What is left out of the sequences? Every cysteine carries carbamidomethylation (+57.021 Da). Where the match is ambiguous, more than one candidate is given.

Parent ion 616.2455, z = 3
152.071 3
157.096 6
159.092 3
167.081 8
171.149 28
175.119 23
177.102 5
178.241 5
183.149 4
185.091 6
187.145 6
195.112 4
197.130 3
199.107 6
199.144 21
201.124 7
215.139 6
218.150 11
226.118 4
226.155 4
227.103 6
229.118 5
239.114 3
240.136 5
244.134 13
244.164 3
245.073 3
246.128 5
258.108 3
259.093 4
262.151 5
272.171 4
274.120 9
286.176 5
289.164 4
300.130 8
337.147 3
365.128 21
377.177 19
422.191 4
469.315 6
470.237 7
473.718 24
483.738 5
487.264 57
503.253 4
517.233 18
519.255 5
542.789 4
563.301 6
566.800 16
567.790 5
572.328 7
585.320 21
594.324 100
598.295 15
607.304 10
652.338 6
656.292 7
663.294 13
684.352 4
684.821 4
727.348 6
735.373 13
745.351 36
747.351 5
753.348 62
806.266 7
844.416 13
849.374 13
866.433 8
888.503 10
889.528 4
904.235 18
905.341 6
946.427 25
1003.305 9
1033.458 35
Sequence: VPS[Phospho]S[Phospho]DEEVVEEPQSR
How sure: 99%
Competing matches: none found
Formula: C69H113N19O36P2
Monoisotopic mass: 1845.7071 Da
Mass error: +4.1 ppm
Bond coverage: 7 of 14
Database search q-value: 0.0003
Source protein: 182 kDa tankyrase-1-binding protein (Tnks1bp1, P58871)
Species: Mus musculus
Observed mass: 1845.715 Da
Order taken from the database: V1-P2, S3-E7, P12-Q13
Identified fragments:
175.12 y1
262.15 y2
487.26 y4
244.13 y4^2+
745.35 y6
844.42 y7
197.13 b2
904.24 b7
1003.31 b8
470.24 y4-NH3
598.30 y5-H2O
806.27 b7-H3PO4
Likely co-fragmented peptide: VVSPWNSEDAK (2+), giving b2 199.14, y2 218.15, b3 286.18, y6 663.29, y7 849.37, y8 946.43, y9 1033.46

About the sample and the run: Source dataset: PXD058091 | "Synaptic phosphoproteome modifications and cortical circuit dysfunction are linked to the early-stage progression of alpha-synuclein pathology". Taxonomy: Mus musculus. Experimental condition: strain: C57; material: sensorimotor cortex homogenate; treatment: monomeric alpha-synuclein (control); time: 3 months post-injection; extract: phosphopeptide enrichment (PolyMAC). Protein digestion was performed with trypsin. Recorded with HCD fragmentation (instrument: Orbitrap Fusion Lumos).